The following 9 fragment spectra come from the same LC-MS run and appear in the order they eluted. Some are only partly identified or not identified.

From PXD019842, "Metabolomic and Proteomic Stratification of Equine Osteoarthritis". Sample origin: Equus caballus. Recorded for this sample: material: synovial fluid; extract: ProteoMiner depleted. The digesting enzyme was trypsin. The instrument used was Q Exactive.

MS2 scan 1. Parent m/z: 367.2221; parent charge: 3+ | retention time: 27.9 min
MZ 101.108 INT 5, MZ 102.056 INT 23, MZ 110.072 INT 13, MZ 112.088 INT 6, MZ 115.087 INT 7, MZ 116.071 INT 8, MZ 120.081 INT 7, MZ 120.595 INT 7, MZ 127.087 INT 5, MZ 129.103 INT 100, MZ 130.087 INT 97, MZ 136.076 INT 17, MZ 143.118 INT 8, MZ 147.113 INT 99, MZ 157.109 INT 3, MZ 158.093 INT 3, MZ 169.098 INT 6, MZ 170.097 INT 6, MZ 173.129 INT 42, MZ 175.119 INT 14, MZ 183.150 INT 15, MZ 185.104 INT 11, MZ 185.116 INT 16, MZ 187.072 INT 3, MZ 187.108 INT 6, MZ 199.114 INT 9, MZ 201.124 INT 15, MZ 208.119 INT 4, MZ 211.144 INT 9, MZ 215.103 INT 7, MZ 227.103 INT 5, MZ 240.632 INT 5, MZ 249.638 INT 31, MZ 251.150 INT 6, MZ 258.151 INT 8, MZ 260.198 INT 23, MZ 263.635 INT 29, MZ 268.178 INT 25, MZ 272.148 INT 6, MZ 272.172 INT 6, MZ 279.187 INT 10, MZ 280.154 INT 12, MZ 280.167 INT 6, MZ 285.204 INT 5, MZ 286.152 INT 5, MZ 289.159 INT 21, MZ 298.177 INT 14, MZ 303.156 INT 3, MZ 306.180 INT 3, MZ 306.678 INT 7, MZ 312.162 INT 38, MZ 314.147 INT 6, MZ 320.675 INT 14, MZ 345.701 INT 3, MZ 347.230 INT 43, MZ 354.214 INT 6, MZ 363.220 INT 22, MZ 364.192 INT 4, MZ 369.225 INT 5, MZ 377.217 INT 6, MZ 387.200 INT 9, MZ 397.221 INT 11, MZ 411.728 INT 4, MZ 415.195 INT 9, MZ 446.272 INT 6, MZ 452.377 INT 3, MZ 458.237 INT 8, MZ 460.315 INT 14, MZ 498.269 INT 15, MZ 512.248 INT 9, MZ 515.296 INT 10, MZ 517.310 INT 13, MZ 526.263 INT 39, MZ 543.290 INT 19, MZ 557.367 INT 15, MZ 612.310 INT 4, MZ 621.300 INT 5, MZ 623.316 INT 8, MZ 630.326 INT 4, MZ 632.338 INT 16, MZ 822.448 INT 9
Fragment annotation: 101.11: a1, 102.06: imm. E, 112.09: imm. R-NH3, 129.10: y1-H2O, 130.09: y1-NH3, 147.11: y1, 173.13: int. LS-CO, 183.15: int. PL-CO, 199.11: b3-NH3 2+, 201.12: int. LS, 211.14: int. PL, 227.10: int. EP, 260.20: y2, 263.64: b4-NH3 2+, 268.18: b2-NH3, 272.15: b4 2+, 279.19: y5 2+, 280.17: int. PLS-H2O, 285.20: b2, 286.15: int. RE, 298.18: int. PLS, 312.16: b5-NH3 2+, 320.68: b5 2+, 347.23: y3, 377.22: b6 2+, 397.22: b3-NH3, 411.73: b7-H2O 2+, 415.20: int. REE, 460.32: y4, 512.25: int. REEP, 515.30: a4, 526.26: b4-NH3, 543.29: b4, 557.37: y5, 623.32: b5-NH3, 822.45: b7-H2O
Candidate: KREEPLSLK, 0.90
Monoisotopic mass: 1098.6397 Da

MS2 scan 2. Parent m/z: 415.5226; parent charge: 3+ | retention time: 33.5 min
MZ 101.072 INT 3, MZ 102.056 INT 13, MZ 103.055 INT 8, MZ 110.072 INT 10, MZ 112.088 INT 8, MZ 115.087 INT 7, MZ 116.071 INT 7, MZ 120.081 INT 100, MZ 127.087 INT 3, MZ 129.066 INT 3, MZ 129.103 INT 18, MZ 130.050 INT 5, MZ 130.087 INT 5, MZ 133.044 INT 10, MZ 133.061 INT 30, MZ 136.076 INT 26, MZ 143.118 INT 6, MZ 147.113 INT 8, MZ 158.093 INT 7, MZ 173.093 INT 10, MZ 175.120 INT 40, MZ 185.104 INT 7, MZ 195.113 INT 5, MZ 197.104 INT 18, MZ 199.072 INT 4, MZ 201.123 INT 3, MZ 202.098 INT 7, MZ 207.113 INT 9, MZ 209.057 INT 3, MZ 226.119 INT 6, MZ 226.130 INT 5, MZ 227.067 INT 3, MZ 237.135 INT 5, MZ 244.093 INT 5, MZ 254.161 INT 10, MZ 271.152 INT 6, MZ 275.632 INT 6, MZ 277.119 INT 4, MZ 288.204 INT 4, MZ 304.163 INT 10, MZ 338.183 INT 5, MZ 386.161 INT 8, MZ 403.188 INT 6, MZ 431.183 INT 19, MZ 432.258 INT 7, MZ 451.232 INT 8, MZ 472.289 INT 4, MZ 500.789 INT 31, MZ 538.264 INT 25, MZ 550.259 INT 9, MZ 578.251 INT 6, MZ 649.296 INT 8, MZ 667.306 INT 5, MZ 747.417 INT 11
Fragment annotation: 102.06: imm. E, 112.09: imm. R-NH3, 120.08: imm. F, 133.04: imm. C(cam), 158.09: y1-NH3, 175.12: y1, 226.12: y3 2+, 271.15: b2, 277.12: int. FE, 304.16: y2, 403.19: a3, 431.18: b3, 451.23: y3, 538.26: y4, 550.26: a4, 578.25: b4, 649.30: y5-H2O, 667.31: y5
Candidate: [Carbamidomethyl]-GRC[Carbamidomethyl]FESFER, 0.70

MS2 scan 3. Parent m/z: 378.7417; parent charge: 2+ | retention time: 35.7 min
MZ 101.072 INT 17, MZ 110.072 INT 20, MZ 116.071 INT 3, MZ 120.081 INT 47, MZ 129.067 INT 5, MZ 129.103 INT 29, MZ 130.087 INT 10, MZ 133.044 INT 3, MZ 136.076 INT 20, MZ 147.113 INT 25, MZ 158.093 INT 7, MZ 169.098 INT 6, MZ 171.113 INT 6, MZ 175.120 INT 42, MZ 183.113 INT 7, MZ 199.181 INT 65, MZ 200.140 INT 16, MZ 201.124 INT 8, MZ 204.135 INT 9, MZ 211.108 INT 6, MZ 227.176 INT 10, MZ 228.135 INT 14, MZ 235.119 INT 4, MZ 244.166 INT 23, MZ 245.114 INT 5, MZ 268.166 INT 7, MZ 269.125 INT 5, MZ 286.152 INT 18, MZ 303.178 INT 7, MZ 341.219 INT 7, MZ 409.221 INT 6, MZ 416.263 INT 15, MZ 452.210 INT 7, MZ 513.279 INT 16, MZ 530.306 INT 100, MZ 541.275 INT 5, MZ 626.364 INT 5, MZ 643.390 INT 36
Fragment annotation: 101.07: a1, 158.09: y1-NH3, 175.12: y1, 200.14: a2, 211.11: b2-NH3, 228.14: b2, 341.22: b3, 416.26: y4
Candidate: QVIAVAR, 0.30; alternatively [Carbamidomethyl]-AVLLAGR, 0.25; alternatively LLLNGAR, 0.15
More than one peptide fits the precursor and some of the fragments.

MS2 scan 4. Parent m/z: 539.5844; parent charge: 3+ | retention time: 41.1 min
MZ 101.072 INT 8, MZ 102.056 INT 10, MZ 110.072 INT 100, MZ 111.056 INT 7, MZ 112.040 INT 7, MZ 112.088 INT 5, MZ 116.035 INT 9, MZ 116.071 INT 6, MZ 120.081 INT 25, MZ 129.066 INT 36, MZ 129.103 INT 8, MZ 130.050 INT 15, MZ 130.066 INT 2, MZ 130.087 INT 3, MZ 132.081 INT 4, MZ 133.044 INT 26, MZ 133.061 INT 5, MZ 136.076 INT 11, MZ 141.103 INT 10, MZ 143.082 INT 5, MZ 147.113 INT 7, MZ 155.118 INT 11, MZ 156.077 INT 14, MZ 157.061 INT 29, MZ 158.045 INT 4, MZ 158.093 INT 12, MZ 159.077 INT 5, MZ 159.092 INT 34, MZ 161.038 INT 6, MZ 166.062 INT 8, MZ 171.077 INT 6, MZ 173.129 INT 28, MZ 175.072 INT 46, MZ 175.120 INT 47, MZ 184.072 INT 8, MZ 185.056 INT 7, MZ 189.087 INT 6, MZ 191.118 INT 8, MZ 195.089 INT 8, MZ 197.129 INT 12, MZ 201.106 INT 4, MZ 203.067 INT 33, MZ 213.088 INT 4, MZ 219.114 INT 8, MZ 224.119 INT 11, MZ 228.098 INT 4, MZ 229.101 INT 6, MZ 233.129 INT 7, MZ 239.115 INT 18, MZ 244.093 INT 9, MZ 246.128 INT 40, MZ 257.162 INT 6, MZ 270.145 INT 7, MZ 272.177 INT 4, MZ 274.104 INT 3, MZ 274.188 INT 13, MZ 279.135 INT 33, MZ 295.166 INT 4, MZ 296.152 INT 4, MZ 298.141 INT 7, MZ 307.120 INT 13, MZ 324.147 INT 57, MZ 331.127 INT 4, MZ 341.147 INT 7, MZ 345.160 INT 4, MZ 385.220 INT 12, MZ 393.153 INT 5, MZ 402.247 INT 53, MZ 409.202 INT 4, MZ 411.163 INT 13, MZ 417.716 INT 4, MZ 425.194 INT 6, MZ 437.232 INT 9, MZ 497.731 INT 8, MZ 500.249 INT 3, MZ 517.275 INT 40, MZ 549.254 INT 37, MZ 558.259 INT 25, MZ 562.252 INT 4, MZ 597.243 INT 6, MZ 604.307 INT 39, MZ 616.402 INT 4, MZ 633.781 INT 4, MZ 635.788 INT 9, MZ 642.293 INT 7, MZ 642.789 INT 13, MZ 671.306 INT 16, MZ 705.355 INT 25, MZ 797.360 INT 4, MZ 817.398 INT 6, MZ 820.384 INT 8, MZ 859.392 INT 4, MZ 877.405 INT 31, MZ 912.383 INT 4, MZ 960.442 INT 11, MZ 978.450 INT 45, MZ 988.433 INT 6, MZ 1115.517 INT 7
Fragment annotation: 101.07: imm. Q, 110.07: imm. H, 112.09: imm. R-NH3, 158.09: y1-NH3, 159.08: int. TG, 159.09: imm. W, 171.08: int. TS-H2O, 175.07: a2, 175.12: y1, 185.06: b2-H2O, 189.09: int. TS, 203.07: b2, 239.12: int. HT, 244.09: int. DQ, 257.16: y2-NH3, 274.10: int. TGD, 274.19: y2, 296.15: int. WH-CO, 298.14: b3-H2O, 324.15: int. WH, 331.13: int. SDQ, 385.22: y3-NH3, 402.25: y3, 411.16: int. HTGD, 425.19: int. WHT, 437.23: int. LWH, 500.25: y4-NH3, 517.28: y4, 549.25: y10-H2O 2+, 558.26: y10 2+, 604.31: y5, 642.29: y11-H2O 2+, 642.79: y11-NH3 2+, 705.36: y6, 797.36: b7, 820.38: y7, 859.39: y8-H2O, 877.41: y8, 912.38: b8, 960.44: y9-H2O, 978.45: y9, 1115.52: y10
Candidate: N[Deamidated]SLWHTGDTSDQVR, 0.98
Monoisotopic mass: 1615.7227 Da

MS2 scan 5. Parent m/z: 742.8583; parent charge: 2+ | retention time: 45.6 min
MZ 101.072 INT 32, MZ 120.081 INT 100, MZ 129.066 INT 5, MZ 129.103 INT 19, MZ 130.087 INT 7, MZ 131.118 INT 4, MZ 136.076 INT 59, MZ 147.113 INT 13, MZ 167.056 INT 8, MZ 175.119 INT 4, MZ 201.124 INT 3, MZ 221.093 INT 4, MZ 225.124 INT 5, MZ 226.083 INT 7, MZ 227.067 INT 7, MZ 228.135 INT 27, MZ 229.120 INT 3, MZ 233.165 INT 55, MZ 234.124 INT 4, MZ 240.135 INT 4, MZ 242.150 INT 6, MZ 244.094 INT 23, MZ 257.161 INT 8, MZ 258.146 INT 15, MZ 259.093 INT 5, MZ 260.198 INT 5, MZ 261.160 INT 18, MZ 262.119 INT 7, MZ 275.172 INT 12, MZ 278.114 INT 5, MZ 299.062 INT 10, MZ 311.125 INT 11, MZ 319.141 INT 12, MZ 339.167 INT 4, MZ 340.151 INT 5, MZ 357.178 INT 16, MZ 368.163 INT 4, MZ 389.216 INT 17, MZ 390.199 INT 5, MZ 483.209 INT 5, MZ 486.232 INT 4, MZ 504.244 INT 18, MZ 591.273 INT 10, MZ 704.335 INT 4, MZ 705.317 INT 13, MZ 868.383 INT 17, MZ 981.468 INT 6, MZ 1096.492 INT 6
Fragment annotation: 101.07: imm. Q, 120.08: imm. F, 129.10: y1-H2O, 130.09: y1-NH3, 136.08: imm. Y, 147.11: y1, 201.12: int. DI-CO, 229.12: int. DI, 233.17: a2, 242.15: int. LQ, 244.09: int. QD, 257.16: y2-H2O, 258.15: y2-NH3, 261.16: b2, 275.17: y2, 278.11: int. YN, 357.18: int. LQD, 389.22: b3, 390.20: y3, 486.23: b4-H2O, 504.24: b4, 591.27: y5, 705.32: y6, 868.38: y7, 981.47: b8, 1096.49: y9
Candidate: FLQDIYNSNN[Deamidated]QK, 0.95
Monoisotopic mass: 1483.6943 Da

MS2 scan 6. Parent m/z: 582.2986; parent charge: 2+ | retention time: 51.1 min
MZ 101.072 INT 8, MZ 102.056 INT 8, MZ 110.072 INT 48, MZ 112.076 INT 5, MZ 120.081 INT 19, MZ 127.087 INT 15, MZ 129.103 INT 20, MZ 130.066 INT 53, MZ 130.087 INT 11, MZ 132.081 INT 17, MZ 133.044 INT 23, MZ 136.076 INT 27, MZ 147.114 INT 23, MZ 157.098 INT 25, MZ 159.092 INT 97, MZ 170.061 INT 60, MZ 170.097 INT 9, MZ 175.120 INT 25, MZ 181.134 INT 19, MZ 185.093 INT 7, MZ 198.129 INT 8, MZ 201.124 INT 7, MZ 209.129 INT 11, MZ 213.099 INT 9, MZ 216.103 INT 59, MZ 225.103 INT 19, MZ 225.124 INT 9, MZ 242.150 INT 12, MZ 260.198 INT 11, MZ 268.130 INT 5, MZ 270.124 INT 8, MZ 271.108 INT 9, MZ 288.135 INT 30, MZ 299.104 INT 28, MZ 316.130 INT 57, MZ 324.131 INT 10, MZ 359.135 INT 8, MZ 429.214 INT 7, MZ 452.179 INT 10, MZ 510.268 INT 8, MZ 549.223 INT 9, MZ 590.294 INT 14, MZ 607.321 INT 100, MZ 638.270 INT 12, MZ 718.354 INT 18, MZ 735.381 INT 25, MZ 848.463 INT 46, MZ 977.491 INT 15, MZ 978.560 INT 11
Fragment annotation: 101.07: imm. Q, 102.06: imm. E, 120.08: imm. F, 157.10: int. PS-CO, 159.09: imm. W, 175.12: y1, 185.09: int. PS, 242.15: int. IQ, 288.14: a2, 316.13: b2, 429.21: b3, 510.27: y4, 590.29: y5-NH3, 607.32: y5, 718.35: y6-NH3, 735.38: y6, 848.46: y7
Candidate: WEIQPSTFR, 0.99
Monoisotopic mass: 1162.5771 Da

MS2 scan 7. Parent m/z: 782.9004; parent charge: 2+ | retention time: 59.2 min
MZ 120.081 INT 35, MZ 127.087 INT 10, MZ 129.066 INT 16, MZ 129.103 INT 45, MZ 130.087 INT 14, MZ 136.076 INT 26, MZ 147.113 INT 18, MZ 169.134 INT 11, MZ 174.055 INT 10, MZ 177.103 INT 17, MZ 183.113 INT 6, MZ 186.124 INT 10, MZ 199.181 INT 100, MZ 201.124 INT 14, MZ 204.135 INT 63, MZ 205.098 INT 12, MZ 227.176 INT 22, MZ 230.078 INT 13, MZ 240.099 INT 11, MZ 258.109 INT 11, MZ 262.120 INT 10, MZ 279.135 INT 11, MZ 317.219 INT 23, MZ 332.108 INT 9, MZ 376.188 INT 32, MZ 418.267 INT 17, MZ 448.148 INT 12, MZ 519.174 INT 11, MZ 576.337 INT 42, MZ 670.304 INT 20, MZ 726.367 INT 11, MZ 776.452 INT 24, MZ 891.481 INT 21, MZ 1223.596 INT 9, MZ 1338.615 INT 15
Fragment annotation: 129.10: y1-H2O, 130.09: y1-NH3, 147.11: y1, 183.11: int. SL-H2O, 186.12: y2-H2O, 199.18: a2, 201.12: int. SL, 204.14: y2, 227.18: b2, 230.08: int. DN, 317.22: y3, 418.27: y4, 448.15: int. DNW[Dioxidation], 576.34: y6, 776.45: y8, 891.48: y9, 1223.60: y11, 1338.62: y12
Candidate: LLDNW[Dioxidation]DSLGTTLGK, 0.90
Monoisotopic mass: 1563.7781 Da

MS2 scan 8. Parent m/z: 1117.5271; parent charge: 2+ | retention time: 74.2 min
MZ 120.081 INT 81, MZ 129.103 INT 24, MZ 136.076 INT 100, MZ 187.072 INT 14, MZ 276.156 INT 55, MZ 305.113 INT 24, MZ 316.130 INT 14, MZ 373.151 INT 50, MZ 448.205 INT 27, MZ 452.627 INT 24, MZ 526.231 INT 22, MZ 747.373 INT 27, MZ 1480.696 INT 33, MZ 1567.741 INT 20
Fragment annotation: 120.08: imm. F, 129.10: y1-H2O, 136.08: imm. Y, 187.07: b2, 276.16: y2, 316.13: b3-H2O, 373.15: b4-H2O, 448.21: y4, 747.37: y6, 1480.70: y13, 1567.74: y14
Candidate: EGFGYLSPTGTTEFWLGN[Deamidated]EK, 0.90
Monoisotopic mass: 2233.0215 Da

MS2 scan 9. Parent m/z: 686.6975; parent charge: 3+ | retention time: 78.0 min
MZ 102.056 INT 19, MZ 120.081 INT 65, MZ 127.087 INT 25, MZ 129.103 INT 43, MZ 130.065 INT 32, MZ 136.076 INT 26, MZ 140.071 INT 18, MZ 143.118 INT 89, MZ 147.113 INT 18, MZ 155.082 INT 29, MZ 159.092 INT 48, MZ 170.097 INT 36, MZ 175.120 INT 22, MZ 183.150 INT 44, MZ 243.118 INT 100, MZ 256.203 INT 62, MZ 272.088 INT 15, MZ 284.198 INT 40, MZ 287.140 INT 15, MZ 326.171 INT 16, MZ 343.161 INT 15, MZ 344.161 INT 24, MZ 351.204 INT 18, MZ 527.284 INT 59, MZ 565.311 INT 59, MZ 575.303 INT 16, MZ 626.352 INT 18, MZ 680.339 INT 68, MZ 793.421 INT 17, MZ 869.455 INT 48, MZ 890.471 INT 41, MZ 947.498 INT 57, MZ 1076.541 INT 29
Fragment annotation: 102.06: imm. E, 120.08: imm. F, 127.09: int. GP-CO, 143.12: a1, 155.08: int. GP, 159.09: imm. W, 175.12: y1, 256.20: a2, 284.20: b2, 326.17: int. PID, 343.16: int. QDV, 527.28: b4, 565.31: y5, 626.35: b5, 680.34: y6, 793.42: y7, 869.46: b7, 890.47: y8, 947.50: y9, 1076.54: y10
Candidate: [Carbamidomethyl]-LIQDVWGIEGPIDAAFTR, 0.70